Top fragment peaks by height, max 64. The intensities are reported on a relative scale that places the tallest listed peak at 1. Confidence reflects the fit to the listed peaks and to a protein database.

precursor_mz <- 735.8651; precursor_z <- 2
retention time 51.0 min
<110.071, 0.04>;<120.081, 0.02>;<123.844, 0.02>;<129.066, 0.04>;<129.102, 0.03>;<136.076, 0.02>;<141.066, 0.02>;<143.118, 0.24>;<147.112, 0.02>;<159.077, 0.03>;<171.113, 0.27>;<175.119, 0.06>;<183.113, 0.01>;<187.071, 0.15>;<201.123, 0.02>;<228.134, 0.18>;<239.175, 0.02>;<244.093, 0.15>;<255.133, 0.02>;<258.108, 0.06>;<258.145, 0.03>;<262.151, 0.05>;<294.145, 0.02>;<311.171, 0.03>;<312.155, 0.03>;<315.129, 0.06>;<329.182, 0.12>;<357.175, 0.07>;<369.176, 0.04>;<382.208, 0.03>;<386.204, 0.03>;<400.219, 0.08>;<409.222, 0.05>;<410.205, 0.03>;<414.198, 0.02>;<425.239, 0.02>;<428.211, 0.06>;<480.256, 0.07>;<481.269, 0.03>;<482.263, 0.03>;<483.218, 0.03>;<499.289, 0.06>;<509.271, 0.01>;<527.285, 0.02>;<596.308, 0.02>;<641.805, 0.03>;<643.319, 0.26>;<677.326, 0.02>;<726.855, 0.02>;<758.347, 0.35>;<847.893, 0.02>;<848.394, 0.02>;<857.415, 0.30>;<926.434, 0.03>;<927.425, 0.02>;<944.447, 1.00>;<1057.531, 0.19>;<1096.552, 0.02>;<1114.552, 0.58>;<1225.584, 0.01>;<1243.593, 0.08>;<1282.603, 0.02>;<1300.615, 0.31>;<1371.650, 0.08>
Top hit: VAGEGLSVDYAFSR
Est. probability: 99%
Next best: none
Molecular formula: C65H99N17O22
Monoisotopic mass: 1469.7151 Da
Error: +0.4 ppm
Matched intensity: 89%
Bond coverage: 13 of 13
Protein match: AP-3 complex subunit beta-2 (Ap3b2, Q9JME5)
Position in protein: 866-879
Precursor neutral mass: 1469.716 Da
Identified fragments:
  120.081 imm(F)
  129.066 internal-AG
  136.076 imm(Y)
  143.118 a2
  159.077 internal-GE-CO
  171.113 b2
  175.119 y1
  183.113 internal-LS-H2O
  187.071 internal-GE
  201.123 internal-LS
  228.134 b3
  244.093 internal-GEG
  258.108 internal-AGE
  258.145 internal-GLS
  262.151 y2
  315.129 internal-AGEG
  329.182 a4
  357.175 b4
  386.204 a5
  409.222 y3
  414.198 b5
  480.256 y4
  499.289 a6
  509.271 b6-H2O
  527.285 b6
  596.308 b7-H2O
  641.805 y12-H2O 2+
  643.319 y5
  677.326 y13-H2O 2+
  726.855 precursor-H2O 2+
  758.347 y6
  857.415 y7
  926.434 y8-H2O
  927.425 y8-NH3
  944.447 y8
  1057.531 y9
  1096.552 y10-H2O
  1114.552 y10
  1225.584 y11-H2O
  1243.593 y11
  1282.603 y12-H2O
  1300.615 y12
  1371.650 y13

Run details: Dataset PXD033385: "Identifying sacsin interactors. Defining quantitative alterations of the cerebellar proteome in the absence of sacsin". Organisms in this study: Homo sapiens and Mus musculus. The study asks what sacsin, the protein lost in the neurodegenerative ataxia ARSACS, does in neurons. Endogenous sacsin was immunoprecipitated from SH-SY5Y cells differentiated into neurons, with SACS knockout cells as the negative control, to find its interactors. Label-free proteomics compared cerebella of 5-month-old Sacs knockout and wild-type mice (3 each, each injected twice). Sample details: strain: C57BL/6; material: cerebellum; genotype: Sacs knockout; extract: whole tissue lysate (8 M urea); method: Orbitrap Exploris 480. The protease here was trypsin. Fragmentation = HCD.